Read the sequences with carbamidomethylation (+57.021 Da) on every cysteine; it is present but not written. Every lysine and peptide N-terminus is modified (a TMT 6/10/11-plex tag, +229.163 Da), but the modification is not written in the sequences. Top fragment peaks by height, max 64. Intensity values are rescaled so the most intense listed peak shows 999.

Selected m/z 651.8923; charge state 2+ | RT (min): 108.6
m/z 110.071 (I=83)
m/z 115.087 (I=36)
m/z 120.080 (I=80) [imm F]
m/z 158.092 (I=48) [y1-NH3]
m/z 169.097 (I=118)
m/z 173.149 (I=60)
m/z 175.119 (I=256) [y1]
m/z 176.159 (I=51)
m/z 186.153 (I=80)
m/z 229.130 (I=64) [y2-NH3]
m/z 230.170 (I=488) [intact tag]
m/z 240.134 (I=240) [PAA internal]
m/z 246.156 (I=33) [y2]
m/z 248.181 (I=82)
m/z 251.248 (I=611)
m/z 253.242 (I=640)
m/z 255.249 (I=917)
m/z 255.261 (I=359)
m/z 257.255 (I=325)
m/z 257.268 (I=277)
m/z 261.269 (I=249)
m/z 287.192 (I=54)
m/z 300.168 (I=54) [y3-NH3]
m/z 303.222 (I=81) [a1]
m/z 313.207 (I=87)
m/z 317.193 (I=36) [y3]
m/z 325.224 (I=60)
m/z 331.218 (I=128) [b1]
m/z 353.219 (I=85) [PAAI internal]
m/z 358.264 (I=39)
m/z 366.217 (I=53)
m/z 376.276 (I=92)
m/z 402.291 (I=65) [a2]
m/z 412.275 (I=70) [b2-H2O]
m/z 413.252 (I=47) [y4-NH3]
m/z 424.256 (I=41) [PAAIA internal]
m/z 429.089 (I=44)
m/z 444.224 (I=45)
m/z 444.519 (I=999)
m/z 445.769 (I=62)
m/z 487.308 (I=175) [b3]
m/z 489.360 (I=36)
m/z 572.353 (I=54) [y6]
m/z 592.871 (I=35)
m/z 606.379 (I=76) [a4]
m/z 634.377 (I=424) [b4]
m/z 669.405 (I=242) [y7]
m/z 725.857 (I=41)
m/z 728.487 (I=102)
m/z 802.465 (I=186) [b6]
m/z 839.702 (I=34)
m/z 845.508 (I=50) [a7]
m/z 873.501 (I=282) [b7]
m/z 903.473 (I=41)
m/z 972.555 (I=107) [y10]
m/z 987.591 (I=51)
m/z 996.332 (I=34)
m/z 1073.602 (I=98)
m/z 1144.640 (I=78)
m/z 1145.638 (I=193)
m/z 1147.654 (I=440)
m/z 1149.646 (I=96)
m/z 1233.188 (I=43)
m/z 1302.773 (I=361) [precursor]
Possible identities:
1) TVGFPAAIAAR - very high
Chemical formula: C57[13C]4H100N15[15N]O15
Calculated mass: 1301.7659 Da
Bonds covered: 9 of 10
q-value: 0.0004
From protein: Alpha-aminoadipic semialdehyde synthase, mitochondrial (A0A3Q2FFP1)
Taxon: Cyprinodon variegatus
Stretches of unproven order: V2-G3

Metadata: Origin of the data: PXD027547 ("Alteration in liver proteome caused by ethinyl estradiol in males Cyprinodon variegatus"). The biological source of the sample is Cyprinodon variegatus. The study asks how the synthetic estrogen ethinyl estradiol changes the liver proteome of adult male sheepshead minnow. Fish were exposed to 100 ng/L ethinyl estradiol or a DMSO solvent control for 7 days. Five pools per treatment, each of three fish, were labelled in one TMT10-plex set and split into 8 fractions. For digestion, trypsin was used. Analysis was carried out on LTQ Orbitrap Elite.